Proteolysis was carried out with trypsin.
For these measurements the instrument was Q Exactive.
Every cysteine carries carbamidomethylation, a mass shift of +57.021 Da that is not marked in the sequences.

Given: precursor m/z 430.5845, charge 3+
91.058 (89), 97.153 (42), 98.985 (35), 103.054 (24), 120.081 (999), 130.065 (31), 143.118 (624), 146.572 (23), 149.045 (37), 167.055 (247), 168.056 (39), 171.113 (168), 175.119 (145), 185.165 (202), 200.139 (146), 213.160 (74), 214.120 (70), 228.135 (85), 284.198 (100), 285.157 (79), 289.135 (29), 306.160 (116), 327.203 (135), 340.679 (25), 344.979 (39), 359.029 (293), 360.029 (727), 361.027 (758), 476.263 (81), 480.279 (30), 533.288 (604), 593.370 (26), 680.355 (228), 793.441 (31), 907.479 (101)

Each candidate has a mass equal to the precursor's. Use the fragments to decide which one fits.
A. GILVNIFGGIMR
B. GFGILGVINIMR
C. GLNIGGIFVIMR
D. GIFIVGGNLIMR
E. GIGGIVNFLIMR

Candidate A. Matched b and y ions per candidate: 10 for A, 3 for B, 4 for C, 3 for D and 6 for E.

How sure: 0.99
Assignments: 120.081 [immonium F] | 143.118 [a2] | 171.113 [b2] | 175.119 [y1] | 185.165 [internal LV-28] | 200.139 [internal NI-28] | 213.160 [internal LV] | 214.120 [internal VN] | 228.135 [internal NI] | 284.198 [b3] | 289.135 [y2-17] | 306.160 [y2] | 327.203 [internal LVN] | 340.679 [y6^2] | 476.263 [y4] | 480.279 [b5-17] | 533.288 [y5] | 593.370 [b6-17] | 680.355 [y6] | 793.441 [y7] | 907.479 [y8]